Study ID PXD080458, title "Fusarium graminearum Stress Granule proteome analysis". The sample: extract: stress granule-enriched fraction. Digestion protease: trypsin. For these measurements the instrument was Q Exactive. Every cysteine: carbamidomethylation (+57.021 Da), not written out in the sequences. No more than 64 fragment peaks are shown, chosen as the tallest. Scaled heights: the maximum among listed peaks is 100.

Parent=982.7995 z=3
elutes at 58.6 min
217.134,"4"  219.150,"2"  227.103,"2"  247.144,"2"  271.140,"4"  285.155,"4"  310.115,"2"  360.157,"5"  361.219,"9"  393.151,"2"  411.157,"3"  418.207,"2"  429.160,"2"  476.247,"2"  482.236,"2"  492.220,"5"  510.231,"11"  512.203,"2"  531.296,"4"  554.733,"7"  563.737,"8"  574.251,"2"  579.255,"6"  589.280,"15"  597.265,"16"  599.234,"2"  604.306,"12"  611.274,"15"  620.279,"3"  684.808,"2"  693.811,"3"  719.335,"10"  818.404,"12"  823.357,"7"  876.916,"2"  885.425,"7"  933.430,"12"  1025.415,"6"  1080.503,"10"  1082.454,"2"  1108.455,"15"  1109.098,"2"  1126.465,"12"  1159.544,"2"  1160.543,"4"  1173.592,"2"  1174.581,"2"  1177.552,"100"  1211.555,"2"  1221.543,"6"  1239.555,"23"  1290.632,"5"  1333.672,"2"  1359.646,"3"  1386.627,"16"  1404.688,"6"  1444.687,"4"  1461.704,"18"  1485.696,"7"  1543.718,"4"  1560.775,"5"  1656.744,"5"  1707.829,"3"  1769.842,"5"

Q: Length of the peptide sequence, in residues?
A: 27 residues.

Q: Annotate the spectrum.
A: 219.15 = internal FV-CO, 227.10 = internal PE, 247.14 = internal FV, 271.14 = internal VGN, 285.16 = internal GNL, 310.12 = b(3), 360.16 = internal PFD, 361.22 = y(3), 393.15 = b(4)-H2O, 411.16 = b(4), 418.21 = internal FVGN, 429.16 = internal PESD, 476.25 = y(4), 482.24 = a(5), 492.22 = b(5)-H2O, 510.23 = b(5), 554.73 = b(11)-H2O++, 563.74 = b(11)++, 574.25 = internal PFDVD, 579.26 = b(6)-H2O, 589.28 = y(10)++, 597.27 = b(6), 604.31 = y(5), 611.27 = b(12)-H2O++, 620.28 = b(12)++, 684.81 = b(13)-H2O++, 693.81 = b(13)++, 719.34 = y(6), 818.40 = y(7), 823.36 = b(8), 876.92 = b(17)-NH3++, 885.43 = b(17)++, 933.43 = y(8), 1025.42 = b(10), 1080.50 = y(9), 1108.46 = b(11)-H2O, 1126.47 = b(11), 1159.54 = y(10)-H2O, 1177.55 = y(10), 1211.56 = a(12), 1221.54 = b(12)-H2O, 1239.56 = b(12), 1290.63 = y(11), 1386.63 = b(13), 1404.69 = y(12), 1444.69 = y(13)-NH3, 1461.70 = y(13), 1485.70 = b(14), 1560.78 = y(14), 1656.74 = b(16), 1707.83 = y(15), 1769.84 = b(17)

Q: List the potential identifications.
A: HGDTVSPESDTLFVGNLPFDVDQDSVR
Probability: 0.99